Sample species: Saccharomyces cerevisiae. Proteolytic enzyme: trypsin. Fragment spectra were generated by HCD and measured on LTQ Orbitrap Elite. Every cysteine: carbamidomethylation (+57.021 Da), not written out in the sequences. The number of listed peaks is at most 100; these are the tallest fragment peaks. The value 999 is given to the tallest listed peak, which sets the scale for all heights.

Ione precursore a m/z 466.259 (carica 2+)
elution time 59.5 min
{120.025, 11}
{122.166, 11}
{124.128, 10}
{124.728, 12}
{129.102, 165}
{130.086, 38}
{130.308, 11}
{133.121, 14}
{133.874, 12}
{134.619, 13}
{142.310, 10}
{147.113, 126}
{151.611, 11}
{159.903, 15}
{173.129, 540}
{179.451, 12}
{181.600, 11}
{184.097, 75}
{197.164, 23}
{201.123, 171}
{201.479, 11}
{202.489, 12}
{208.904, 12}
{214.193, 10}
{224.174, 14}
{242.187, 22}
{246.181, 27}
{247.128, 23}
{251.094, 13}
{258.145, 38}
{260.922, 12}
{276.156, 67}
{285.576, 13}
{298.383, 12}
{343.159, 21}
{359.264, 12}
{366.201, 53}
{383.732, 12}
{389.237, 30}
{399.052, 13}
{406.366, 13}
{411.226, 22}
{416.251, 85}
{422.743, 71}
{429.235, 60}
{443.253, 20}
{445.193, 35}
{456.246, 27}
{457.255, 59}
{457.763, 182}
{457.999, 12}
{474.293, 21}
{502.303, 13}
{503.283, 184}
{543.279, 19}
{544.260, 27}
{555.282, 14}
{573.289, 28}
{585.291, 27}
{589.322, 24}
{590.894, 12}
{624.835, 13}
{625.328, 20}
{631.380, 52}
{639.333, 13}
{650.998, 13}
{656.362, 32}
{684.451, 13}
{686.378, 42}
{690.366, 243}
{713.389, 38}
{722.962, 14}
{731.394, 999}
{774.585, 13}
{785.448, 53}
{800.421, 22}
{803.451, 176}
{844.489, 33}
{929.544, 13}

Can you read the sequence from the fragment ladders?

At charge 2+, a precursor m/z of 466.259 gives a neutral mass of 930.503 Da.

y-ion series, C-terminus onward, starting at 19.018 (water plus a proton):
y1 147.113: +128.095 = K
y2 276.156: +129.043 = E
y3 389.237: +113.081 = L/I
y4 503.283: +114.046 = N
y? 731.394: +228.111 = a gap that may be D + L/I, or E + V, or M + P (this step gives no order)
Difference between MH+ and the last y ion: 200.12 = a gap that may be L/I + S, or T + V (this step gives no order)

b series, N-terminal residue first, counted from a proton (1.007):
b2 201.123: +200.116 = a gap that may be L/I + S, or T + V (this step gives no order)
b? 429.235: +228.112 = a gap that may be D + L/I, or E + V, or M + P (this step gives no order)
b? 543.279: +114.044 = N
b? 656.362: +113.083 = L/I
Mass difference, last b ion to MH+ minus H2O: 257.14 = a gap that may be E + K, or R + T (this step gives no order)

These singly charged ions give only part of the sequence: <gap 200.116><gap 228.112>NLEK. Leu and Ile weigh the same, so both are written L.

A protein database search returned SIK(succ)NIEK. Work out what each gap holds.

200.116: SI, 200.116 by calculation
228.112: K(succ), 228.111 by calculation
Calculated mass 930.502 Da; observed 930.503 Da.

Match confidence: 99%
Fragment ions: 731.394: y5, 173.129: a2, 503.283: y4, 201.123: b2, 129.102: y1-H2O, 147.113: y1, 422.743: y6²⁺, 276.156: y2, 429.235: b3, 457.255: precursor-H2O²⁺, 366.201: y5²⁺, 258.145: y2-H2O, 130.086: y1-NH3, 713.389: y5-H2O, 656.362: b5, 389.237: y3, 456.246: int. IK(succ)N, 585.291: int. K(succ)NIE, 411.226: b3-H2O, 343.159: int. K(succ)N, 543.279: b4, 639.333: b5-NH3